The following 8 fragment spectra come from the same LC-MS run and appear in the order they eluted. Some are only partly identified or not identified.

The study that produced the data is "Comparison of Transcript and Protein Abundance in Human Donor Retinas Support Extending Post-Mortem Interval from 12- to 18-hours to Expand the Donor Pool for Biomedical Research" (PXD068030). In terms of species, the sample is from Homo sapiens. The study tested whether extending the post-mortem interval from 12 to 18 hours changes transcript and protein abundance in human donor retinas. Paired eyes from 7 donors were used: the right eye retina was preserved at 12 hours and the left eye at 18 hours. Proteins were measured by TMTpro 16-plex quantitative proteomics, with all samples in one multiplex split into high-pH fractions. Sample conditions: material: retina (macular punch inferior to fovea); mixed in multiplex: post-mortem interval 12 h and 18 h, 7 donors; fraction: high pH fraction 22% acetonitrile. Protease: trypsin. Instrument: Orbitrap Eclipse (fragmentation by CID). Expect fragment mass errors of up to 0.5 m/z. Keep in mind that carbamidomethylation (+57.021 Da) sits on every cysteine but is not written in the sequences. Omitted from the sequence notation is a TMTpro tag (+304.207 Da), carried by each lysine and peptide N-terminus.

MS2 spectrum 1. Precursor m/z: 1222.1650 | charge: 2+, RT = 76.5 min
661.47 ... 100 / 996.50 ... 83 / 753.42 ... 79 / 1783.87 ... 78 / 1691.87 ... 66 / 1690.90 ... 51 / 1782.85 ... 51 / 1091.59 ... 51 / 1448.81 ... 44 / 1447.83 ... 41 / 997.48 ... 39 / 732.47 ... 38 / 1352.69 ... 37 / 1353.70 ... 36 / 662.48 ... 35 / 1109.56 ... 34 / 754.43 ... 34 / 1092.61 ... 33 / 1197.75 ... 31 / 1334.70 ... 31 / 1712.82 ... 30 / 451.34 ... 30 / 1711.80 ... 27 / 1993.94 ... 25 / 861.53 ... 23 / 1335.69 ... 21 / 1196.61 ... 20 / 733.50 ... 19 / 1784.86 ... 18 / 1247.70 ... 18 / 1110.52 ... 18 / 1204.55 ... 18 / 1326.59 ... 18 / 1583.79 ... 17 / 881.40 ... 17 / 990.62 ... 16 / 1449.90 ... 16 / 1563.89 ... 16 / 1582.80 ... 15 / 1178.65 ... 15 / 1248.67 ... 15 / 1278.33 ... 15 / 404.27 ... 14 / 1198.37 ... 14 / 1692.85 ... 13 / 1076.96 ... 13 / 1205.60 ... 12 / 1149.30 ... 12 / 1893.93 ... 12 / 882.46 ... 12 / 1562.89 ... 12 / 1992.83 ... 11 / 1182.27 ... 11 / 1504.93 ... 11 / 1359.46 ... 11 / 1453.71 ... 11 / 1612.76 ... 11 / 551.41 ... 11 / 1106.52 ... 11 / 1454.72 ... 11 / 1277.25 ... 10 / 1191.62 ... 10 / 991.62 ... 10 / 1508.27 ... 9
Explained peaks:
y(1) 451.34
y(3) 661.47
y(4) 732.47
y(5) 861.53
y(6) 990.62
y(7) 1091.59
y(9) 1247.70
y(10) 1334.70
y(11) 1447.83
y(12) 1562.89
y(14) 1690.90
b(1) 404.27
b(2) 551.41
b(4) 753.42
b(6) 881.40
b(7) 996.50
b(8) 1109.56
b(9) 1196.61
b(11) 1352.69
b(12) 1453.71
b(13) 1582.80
b(14) 1711.80
b(15) 1782.85
b(9)-H2O 1178.65
y(3) isotope 662.48
y(4) isotope 733.50
b(4) isotope 754.43
b(6) isotope 882.46
y(6) isotope 991.62
b(7) isotope 997.48
y(7) isotope 1092.61
b(8) isotope 1110.52
y(9) isotope 1248.67
b(11) isotope 1353.70
y(11) isotope 1448.81
b(12) isotope 1454.72
b(13) isotope 1583.79
y(14) isotope 1691.87
b(14) isotope 1712.82
Ranked matches:
#1 VFSN[+0.9840]GADLSGVTEEAPLK	0.98

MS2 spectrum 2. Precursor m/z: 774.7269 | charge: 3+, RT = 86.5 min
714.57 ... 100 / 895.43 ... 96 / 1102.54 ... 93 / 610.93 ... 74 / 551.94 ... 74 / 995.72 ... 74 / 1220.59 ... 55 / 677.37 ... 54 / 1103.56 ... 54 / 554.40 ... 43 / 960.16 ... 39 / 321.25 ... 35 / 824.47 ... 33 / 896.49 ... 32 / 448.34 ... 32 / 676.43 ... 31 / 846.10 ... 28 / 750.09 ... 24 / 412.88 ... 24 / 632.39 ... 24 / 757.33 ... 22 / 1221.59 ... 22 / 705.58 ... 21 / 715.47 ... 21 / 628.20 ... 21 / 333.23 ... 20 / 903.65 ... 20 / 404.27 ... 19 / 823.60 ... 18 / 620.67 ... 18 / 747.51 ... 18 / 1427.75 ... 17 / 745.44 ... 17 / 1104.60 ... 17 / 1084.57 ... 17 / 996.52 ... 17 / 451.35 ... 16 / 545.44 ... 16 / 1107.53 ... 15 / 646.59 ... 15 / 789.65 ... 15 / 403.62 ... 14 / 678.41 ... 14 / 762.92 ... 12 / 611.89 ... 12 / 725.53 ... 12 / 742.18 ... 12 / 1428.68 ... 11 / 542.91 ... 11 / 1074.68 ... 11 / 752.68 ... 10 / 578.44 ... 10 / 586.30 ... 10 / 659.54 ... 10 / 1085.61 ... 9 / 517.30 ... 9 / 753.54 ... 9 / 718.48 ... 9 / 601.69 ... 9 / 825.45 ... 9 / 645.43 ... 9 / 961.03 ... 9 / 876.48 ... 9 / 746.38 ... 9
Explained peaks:
y(3) 333.23
y(4) 404.27
y(5) 517.30
y(6) 632.39
y(7) 745.44
y(8) 876.48
y(10) 1102.54
y(10)(2+) 551.94
y(13) 1427.75
y(13)(2+) 714.57
y(14)(2+) 750.09
y(15)(2+) 823.60
b(3) 578.44
b(4) 677.37
b(5) 824.47
b(5)(2+) 412.88
b(6) 895.43
b(6)(2+) 448.34
b(8) 1107.53
b(8)(2+) 554.40
b(9) 1220.59
b(9)(2+) 610.93
b(10)(2+) 659.54
b(12)(2+) 789.65
b(13)(2+) 846.10
b(14)(2+) 903.65
b(15)(2+) 960.16
b(16)(2+) 995.72
b(18)(2+) 1074.68
y(10)-H2O 1084.57
y(10)-H2O(2+) 542.91
b(4) isotope 678.41
y(7) isotope 746.38
b(5) isotope 825.45
b(6) isotope 896.49
y(10)-H2O isotope 1085.61
y(10) isotope 1103.56
b(9) isotope 1221.59
y(13) isotope 1428.68
Ranked matches:
#1 N[+0.9840]GTVM[+15.9949]APDLPEMLDLAGTR	0.90

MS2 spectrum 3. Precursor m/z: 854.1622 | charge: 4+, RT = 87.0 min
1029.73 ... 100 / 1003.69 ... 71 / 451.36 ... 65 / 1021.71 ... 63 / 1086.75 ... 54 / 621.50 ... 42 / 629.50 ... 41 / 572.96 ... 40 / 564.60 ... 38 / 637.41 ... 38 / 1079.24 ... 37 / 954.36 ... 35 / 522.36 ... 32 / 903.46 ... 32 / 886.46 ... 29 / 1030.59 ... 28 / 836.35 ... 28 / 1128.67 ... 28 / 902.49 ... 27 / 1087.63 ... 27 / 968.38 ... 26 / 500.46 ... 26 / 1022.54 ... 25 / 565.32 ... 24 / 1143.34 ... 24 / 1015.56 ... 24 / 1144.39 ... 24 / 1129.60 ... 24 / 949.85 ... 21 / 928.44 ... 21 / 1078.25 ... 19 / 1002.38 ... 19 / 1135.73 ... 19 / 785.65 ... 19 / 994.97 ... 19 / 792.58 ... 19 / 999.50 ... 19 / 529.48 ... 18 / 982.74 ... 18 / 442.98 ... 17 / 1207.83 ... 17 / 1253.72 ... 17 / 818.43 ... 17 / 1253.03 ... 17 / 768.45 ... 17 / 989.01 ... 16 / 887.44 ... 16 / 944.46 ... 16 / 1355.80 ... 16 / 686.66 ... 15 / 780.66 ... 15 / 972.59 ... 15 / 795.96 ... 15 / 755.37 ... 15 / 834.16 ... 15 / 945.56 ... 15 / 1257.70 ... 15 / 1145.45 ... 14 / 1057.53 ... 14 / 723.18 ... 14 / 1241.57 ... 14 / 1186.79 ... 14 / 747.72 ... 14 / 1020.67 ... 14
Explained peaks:
y(1) 451.36
y(2) 522.36
y(3) 637.41
y(4) 768.45
y(5) 928.44
y(16)(2+) 1029.73
y(17)(2+) 1086.75
y(18)(2+) 1143.34
y(19)(2+) 1207.83
b(4) 755.37
b(5) 886.46
b(6) 999.50
b(7) 1128.67
b(8) 1241.57
b(8)(2+) 621.50
b(9) 1355.80
b(15)(2+) 1015.56
b(19)(2+) 1186.79
b(2)-H2O 565.32
b(5) isotope 887.44
b(7) isotope 1129.60
Ranked matches:
#1 YDATMIEINPM[+15.9949]VEDSDGAVLCMDAK via the M+1 peak	0.45
#2 YDATMIEINPMVEDSDGAVLCM[+15.9949]DAK via the M+1 peak	0.35
#3 YDATMIEINP[+15.9949]MVEDSDGAVLCMDAK via the M+1 peak	0.10
The peaks do not settle the modification site.

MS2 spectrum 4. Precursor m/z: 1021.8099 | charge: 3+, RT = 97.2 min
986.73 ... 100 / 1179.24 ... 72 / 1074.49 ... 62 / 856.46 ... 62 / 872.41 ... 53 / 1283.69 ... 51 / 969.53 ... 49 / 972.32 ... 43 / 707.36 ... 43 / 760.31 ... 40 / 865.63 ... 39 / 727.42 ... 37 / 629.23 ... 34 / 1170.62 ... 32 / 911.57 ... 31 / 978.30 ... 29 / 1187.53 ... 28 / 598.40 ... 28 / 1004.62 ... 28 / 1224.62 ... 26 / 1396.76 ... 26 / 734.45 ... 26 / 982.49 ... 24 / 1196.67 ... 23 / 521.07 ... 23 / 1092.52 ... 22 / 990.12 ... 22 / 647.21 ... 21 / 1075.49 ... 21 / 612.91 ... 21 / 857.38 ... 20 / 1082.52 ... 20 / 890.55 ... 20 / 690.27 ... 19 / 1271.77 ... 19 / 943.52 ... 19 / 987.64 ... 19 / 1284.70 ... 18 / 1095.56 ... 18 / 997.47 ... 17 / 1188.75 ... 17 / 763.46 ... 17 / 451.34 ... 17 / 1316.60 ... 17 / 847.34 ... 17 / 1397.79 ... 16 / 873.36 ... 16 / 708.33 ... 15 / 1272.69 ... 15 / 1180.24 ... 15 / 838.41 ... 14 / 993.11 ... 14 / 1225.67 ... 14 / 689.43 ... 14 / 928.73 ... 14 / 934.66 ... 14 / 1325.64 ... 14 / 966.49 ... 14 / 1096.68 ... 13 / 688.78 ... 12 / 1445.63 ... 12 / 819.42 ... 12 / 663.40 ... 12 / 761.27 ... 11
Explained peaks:
y(6) 707.36
y(10) 1092.52
b(6) 982.49
b(7) 1095.56
b(8) 1224.62
b(9) 1325.64
b(12)(2+) 865.63
b(14)(2+) 986.73
b(18)(2+) 1179.24
y(6)-H2O 689.43
b(12)-H2O(2+) 856.46
y(6) isotope 708.33
b(7) isotope 1096.68
b(8) isotope 1225.67
Ranked matches:
#1 GFSQEELETCMINQAPGCPDYSIL	0.90

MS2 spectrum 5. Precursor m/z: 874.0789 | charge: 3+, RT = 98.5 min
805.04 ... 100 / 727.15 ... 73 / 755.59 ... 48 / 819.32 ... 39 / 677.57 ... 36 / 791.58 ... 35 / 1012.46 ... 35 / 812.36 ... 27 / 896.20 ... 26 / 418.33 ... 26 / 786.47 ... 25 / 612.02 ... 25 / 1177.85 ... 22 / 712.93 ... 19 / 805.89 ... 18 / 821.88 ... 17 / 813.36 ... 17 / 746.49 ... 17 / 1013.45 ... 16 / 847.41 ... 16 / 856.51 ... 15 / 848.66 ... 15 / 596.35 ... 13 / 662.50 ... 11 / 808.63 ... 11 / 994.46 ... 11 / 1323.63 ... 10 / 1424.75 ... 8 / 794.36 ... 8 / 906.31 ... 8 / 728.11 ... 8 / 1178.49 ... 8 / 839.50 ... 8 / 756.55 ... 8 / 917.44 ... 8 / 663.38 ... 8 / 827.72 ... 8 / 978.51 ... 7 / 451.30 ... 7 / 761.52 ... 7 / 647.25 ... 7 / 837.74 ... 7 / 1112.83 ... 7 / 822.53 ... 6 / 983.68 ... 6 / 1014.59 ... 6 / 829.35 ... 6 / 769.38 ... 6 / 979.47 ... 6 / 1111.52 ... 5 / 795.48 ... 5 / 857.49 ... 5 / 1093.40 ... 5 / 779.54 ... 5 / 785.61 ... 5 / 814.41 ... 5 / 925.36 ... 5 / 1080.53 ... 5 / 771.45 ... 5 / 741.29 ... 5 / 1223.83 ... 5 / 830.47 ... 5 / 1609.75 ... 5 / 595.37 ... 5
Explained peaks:
y(6) 812.36
y(7) 925.36
y(8) 1012.46
y(9) 1111.52
b(1) 418.33
b(6) 917.44
b(7) 1080.53
b(9) 1323.63
b(9)(2+) 662.50
b(10)(2+) 755.59
b(11)(2+) 805.04
b(17)(2+) 1177.85
y(6)-H2O 794.36
y(8)-H2O 994.46
b(10)-H2O(2+) 746.49
b(12)-H2O(2+) 839.50
b(13)-H2O(2+) 896.20
y(6)-H2O isotope 795.48
y(6) isotope 813.36
y(8) isotope 1013.45
Ranked matches:
#1 IPDTGEYQDWVSICQQETF	0.90

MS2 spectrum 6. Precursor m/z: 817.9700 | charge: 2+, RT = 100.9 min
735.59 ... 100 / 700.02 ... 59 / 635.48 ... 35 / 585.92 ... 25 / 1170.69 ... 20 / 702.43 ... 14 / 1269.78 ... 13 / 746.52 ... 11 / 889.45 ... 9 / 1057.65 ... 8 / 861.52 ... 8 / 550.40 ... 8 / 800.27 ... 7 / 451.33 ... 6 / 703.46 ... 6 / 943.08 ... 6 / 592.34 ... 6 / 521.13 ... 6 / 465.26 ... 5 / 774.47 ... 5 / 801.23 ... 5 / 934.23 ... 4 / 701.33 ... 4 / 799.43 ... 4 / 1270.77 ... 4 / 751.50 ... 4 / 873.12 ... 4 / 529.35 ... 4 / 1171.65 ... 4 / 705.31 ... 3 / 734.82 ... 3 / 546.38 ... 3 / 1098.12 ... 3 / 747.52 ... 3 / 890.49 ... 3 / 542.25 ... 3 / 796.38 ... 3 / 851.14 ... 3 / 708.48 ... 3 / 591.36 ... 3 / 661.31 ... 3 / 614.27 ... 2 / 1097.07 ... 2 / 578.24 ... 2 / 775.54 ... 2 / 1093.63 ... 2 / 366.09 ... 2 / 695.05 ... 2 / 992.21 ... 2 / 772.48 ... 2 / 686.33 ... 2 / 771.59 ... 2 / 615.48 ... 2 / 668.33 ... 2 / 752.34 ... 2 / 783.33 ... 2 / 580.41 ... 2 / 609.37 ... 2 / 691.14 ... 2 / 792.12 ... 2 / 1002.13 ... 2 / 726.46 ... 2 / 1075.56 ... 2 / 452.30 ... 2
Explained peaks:
y(3) 366.09
y(4) 465.26
y(5) 578.24
y(7) 774.47
y(8) 889.45
b(3) 546.38
b(5) 746.52
b(6) 861.52
b(8) 1057.65
b(9) 1170.69
b(10) 1269.78
b(5) isotope 747.52
y(7) isotope 775.54
y(8) isotope 890.49
b(9) isotope 1171.65
b(10) isotope 1270.77
Ranked matches:
#1 AGLTVDPVIVEAF	0.90

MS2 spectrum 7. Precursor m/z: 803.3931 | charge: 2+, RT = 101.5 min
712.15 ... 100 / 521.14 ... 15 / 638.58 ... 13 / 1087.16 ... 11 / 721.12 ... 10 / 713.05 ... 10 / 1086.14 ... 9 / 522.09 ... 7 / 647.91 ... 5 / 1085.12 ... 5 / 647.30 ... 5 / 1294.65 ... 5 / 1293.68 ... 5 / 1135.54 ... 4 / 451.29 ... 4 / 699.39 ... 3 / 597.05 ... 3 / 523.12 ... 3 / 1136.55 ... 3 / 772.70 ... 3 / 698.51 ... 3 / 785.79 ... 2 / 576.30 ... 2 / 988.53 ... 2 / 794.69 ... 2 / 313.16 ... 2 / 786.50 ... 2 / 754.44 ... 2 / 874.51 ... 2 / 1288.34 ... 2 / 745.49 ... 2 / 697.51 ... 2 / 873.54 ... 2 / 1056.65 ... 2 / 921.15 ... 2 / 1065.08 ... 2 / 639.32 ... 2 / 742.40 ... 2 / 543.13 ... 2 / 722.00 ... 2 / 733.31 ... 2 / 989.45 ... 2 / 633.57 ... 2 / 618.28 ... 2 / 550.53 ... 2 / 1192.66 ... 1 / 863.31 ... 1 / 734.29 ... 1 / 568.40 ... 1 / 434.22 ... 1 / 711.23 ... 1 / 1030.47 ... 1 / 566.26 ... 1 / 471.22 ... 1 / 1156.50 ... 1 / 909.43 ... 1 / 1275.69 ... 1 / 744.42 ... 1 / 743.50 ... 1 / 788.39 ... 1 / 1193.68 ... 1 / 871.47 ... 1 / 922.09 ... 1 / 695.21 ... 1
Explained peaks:
y(2) 313.16
b(3) 576.30
b(7) 988.53
b(8) 1135.54
b(10) 1293.68
b(7) isotope 989.45
b(8) isotope 1136.55
b(10) isotope 1294.65
Ranked matches:
#1 VGDPAEDFGTFF	0.90

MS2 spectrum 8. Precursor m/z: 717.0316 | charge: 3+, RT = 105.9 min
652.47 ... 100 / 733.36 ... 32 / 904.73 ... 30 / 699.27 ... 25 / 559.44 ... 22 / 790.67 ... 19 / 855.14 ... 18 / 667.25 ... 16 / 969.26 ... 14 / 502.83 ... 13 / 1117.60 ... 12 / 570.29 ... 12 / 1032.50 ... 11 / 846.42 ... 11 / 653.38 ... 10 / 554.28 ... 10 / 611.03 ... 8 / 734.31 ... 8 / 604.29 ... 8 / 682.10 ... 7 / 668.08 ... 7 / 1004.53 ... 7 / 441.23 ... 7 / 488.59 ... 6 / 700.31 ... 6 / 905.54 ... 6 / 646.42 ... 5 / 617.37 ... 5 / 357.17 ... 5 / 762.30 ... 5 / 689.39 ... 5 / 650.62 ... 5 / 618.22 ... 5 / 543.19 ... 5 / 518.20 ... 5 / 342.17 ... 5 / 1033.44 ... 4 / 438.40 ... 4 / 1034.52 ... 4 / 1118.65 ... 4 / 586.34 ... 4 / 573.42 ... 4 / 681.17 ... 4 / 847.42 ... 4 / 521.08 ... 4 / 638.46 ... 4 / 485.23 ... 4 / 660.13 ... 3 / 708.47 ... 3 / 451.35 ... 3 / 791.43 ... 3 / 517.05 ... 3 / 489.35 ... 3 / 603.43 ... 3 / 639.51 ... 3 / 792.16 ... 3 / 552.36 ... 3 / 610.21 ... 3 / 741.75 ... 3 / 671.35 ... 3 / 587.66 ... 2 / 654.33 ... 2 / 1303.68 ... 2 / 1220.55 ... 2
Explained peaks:
y(3) 342.17
y(4) 441.23
y(5) 570.29
y(6) 733.36
y(7) 846.42
y(8) 1032.50
y(9)(2+) 573.42
b(6) 1004.53
b(6)(2+) 502.83
b(7) 1117.60
b(7)(2+) 559.44
b(8) 1303.68
b(8)(2+) 652.47
b(10)(2+) 790.67
b(11)(2+) 855.14
b(12)(2+) 904.73
b(13)(2+) 969.26
y(6) isotope 734.31
y(7) isotope 847.42
y(8) isotope 1033.44
b(7) isotope 1118.65
Ranked matches:
#1 NVEDIELWLYEVEGH	0.99